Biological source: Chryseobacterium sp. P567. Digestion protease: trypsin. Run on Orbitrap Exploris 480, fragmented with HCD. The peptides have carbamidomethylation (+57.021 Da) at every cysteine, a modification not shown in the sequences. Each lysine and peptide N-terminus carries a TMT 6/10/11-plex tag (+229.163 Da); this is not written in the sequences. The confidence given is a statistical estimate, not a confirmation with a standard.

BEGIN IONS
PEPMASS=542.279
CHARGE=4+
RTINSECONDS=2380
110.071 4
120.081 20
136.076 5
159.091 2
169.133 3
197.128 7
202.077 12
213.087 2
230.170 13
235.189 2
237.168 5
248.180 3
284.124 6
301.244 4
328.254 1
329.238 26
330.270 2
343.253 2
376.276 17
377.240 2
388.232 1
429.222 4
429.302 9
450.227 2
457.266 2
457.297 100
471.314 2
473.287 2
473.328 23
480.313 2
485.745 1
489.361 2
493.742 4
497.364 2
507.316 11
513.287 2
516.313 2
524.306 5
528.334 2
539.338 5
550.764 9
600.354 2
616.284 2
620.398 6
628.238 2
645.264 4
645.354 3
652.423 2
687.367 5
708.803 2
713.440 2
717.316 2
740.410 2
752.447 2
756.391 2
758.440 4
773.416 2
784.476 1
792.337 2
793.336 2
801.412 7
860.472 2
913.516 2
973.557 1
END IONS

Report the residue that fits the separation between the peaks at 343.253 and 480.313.
The difference is 137.060, which corresponds to histidine (H), residue mass 137.059.

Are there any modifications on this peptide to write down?
No modification to report.

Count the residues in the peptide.
Its length is 14 residues.

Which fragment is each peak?
110.07 (H immonium) | 120.08 (F immonium) | 230.17 (intact tag) | 343.25 (b1) | 376.28 (y1) | 429.22 (b5(2+)) | 480.31 (b2) | 493.74 (b6(2+)) | 507.32 (y2) | 550.76 (b7(2+)) | 616.28 (b8(2+)) | 620.40 (y3) | 708.80 (b10-NH3(2+)) | 717.32 (b10(2+))

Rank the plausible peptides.
LHFDDENMSDLLMK
Estimated confidence: 99%

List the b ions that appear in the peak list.
b1, b2, b5, b6, b7, b8 and b10.

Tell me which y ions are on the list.
y1, y2 and y3.

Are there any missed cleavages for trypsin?
No site was missed.